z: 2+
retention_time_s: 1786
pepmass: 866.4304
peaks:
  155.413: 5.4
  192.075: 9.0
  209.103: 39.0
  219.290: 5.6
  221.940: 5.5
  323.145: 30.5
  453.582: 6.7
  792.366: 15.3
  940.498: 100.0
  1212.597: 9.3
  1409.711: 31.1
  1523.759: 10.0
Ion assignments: 940.50 = y7; 1409.71 = y12; 1523.76 = y13 +N; 209.10 = b2 +AH; 323.15 = b3 +N; 792.37 = b8
Peptide matches:
* AHNPTGVDPRPEQWK (prob. 0.60)
Neutral mass: 1730.846 Da

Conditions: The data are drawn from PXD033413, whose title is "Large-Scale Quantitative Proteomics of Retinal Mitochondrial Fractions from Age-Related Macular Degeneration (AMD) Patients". The sample derives from Homo sapiens. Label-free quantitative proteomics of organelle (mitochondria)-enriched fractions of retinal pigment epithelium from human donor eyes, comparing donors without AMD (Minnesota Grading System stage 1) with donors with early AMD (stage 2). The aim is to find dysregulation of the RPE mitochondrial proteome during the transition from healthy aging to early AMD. Sample details: material: retinal pigment epithelium, organelle-enriched fraction; clinical group: no AMD (Minnesota Grading System stage 1). Enzyme: trypsin. The peptides were measured on Orbitrap Fusion Lumos.